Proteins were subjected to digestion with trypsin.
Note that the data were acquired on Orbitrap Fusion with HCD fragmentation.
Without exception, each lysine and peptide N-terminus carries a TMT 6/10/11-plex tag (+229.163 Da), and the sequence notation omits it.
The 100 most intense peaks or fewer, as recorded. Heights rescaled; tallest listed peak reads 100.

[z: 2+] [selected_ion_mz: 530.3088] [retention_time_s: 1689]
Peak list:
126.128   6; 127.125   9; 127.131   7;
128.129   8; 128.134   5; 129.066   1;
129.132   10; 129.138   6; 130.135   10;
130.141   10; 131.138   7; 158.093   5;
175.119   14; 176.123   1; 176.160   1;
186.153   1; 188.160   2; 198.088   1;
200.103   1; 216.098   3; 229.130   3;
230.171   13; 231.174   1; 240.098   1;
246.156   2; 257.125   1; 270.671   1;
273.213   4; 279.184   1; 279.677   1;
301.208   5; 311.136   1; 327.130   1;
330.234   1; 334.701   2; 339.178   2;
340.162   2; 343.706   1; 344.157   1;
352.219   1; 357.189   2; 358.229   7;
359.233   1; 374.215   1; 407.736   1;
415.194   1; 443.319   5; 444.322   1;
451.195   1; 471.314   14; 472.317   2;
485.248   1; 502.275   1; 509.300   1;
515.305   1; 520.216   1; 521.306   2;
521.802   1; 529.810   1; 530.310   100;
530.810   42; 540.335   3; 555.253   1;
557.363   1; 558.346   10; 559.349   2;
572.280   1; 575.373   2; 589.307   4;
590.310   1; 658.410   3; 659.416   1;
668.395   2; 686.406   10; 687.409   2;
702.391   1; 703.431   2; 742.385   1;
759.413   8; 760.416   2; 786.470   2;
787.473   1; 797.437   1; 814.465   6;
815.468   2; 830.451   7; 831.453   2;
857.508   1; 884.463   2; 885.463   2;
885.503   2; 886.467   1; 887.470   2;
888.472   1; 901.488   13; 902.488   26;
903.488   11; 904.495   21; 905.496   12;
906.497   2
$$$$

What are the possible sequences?
AGISQQAR
How sure: 99%
Lower-ranked matches: nothing close

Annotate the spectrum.
- y1, 175.119
- y2, 246.156
- y3, 374.215
- y4, 502.275
- y5, 589.307
- y6, 702.391
- y7, 759.413
- b1, 301.208
- b2, 358.229
- b3, 471.314
- b4, 558.346
- b5, 686.406
- b6, 814.465
- b7, 885.503
- y1-17, 158.093
- y2-17, 229.130
- y3-17, 357.189
- y4-17, 485.248
- y5-17, 572.280
- y7-17, 742.385
- b4-18, 540.335
- b5-18, 668.395
- b6-17, 797.437
- a1, 273.213
- a2, 330.234
- a3, 443.319
- a5, 658.410
- a6, 786.470
- a7, 857.508
- precursor-18(2+), 521.306
- precursor(2+), 530.310
- internal-SQ-18, 198.088
- internal-QA, 200.103
- internal-SQ, 216.098
- internal-QQ, 257.125
- internal-SQQ, 344.157
- internal-SQQA, 415.194
- whole tag, 230.171
- tag reporter, 126.128
- tag reporter, 127.125
- tag reporter, 127.131
- tag reporter, 128.129
- tag reporter, 128.134
- tag reporter, 129.132
- tag reporter, 129.138
- tag reporter, 130.135
- tag reporter, 130.141
- tag reporter, 131.138
- y1+i, 176.123
- whole tag+i, 231.174
- b2+i, 359.233
- a3+i, 444.322
- b3+i, 472.317
- precursor(2+)+i, 530.810
- b4+i, 559.349
- y5+i, 590.310
- a5+i, 659.416
- b5+i, 687.409
- y7+i, 760.416
- a6+i, 787.473
- b6+i, 815.468

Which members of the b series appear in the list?
b1, b2, b3, b4, b5, b6 and b7.

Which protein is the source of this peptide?
Coiled-coil-helix-coiled-coil-helix domain containing 3 (Chchd3, Q9VA18), residues 37 to 44.

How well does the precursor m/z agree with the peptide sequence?
The theoretical m/z is 530.3090, which gives an error of -0.5 ppm.

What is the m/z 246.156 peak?
For m/z 246.156, the assignment is y2: the last 2 residues (AR), charge 1+.